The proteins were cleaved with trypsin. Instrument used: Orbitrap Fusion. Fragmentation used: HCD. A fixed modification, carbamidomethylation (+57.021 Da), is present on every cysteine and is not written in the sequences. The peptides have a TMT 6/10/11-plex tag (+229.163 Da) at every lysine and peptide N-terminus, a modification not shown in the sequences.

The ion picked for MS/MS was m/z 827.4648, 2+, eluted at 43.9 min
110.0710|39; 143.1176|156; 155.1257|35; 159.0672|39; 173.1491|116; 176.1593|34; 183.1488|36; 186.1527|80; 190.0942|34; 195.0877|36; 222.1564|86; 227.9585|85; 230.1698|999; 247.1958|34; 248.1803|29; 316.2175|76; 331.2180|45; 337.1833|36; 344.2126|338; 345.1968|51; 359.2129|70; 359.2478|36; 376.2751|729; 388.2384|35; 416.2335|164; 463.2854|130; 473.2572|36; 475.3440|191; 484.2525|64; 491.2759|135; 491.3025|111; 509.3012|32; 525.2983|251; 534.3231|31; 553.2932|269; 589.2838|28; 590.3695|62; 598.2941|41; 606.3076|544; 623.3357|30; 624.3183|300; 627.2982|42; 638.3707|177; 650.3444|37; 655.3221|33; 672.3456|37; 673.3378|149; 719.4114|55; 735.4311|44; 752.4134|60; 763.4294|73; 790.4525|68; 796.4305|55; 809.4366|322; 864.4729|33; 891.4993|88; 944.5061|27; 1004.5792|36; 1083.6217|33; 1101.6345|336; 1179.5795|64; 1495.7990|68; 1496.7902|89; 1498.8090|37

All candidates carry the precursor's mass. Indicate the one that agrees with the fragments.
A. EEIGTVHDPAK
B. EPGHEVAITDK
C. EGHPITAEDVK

Answer: C
b and y ion matches: 2 for A, 5 for B and 15 for C.

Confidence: 99%
Identified fragments: {"230.17": "tag ion", "376.28": "y1", "1101.63": "y8", "553.29": "b3", "525.30": "a3", "475.34": "y2", "416.23": "b2", "891.50": "y6", "763.43": "b5", "359.21": "b1", "790.45": "y5", "1179.58": "b9", "590.37": "y3", "719.41": "y4", "331.22": "a1", "735.43": "a5", "627.30": "int. PITAED", "110.07": "H immonium", "650.34": "b4", "1004.58": "y7", "359.25": "y1-17", "388.24": "a2", "864.47": "b6", "1083.62": "y8-18"}